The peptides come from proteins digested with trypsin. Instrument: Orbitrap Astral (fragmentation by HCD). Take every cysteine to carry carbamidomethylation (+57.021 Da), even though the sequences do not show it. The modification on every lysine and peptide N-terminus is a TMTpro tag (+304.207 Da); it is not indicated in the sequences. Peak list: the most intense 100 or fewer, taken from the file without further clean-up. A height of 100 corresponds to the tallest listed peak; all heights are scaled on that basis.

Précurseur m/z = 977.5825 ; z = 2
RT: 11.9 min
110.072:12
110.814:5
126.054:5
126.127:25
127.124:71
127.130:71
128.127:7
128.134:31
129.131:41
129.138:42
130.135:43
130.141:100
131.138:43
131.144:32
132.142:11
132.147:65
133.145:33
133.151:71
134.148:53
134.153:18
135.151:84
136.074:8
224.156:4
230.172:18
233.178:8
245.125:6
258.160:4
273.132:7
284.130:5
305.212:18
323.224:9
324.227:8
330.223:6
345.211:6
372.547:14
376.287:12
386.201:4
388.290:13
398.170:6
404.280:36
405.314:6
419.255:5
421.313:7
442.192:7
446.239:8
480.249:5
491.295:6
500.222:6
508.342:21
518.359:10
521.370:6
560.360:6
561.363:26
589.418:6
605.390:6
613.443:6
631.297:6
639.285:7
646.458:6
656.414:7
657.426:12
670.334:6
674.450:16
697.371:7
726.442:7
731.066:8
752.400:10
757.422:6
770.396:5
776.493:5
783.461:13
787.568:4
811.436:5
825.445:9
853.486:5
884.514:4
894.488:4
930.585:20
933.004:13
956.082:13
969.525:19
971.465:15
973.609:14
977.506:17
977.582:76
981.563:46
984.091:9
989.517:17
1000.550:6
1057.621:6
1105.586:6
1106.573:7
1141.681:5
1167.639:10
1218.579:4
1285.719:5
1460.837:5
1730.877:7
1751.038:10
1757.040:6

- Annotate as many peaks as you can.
  508.342 (y2 +GK), 726.442 (y4 +AF), 783.461 (y5 +G), 884.514 (y6 +T), 981.563 (y7 +P), 491.295 (y7 2+), 1167.639 (y9 +AD), 404.280 (b1 +V), 561.363 (b2 +R[Deamidated]), 674.450 (b3 +L), 973.609 (b6 +LAD), 657.426 (b3-NH3), 376.287 (a1), 646.458 (a3), 977.582 (parent 2+), 305.212 (cleaved tag), 126.127 (reporter ion), 127.124 (reporter ion), 127.130 (reporter ion), 128.127 (reporter ion), 128.134 (reporter ion), 129.131 (reporter ion), 129.138 (reporter ion), 130.135 (reporter ion), 130.141 (reporter ion), 131.138 (reporter ion), 131.144 (reporter ion), 132.142 (reporter ion), 132.147 (reporter ion), 133.145 (reporter ion), 133.151 (reporter ion), 134.148 (reporter ion), 134.153 (reporter ion), 135.151 (reporter ion)

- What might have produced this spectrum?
  VR[Deamidated]LLADPTGAFGK - 90%